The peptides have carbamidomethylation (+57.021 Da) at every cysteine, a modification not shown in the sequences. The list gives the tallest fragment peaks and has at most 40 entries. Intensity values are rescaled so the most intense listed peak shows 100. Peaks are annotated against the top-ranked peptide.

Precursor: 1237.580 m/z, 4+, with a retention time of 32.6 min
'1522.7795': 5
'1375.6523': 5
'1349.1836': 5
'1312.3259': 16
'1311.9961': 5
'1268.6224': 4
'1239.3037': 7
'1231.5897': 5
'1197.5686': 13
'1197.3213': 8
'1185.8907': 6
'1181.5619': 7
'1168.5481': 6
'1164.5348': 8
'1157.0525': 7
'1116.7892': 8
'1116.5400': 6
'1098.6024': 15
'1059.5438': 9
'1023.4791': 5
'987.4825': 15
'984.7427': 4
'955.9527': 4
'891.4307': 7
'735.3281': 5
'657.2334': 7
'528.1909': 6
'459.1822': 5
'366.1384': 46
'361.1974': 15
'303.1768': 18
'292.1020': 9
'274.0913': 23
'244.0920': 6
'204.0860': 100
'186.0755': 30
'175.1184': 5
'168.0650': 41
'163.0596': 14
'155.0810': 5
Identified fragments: none
Peptide call: no peptide assigned
Neutral mass: 4946.291 Da

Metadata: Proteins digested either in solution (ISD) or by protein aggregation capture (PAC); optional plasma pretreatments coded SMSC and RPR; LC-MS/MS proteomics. Digest: trypsin. MS/MS fragmentation: HCD.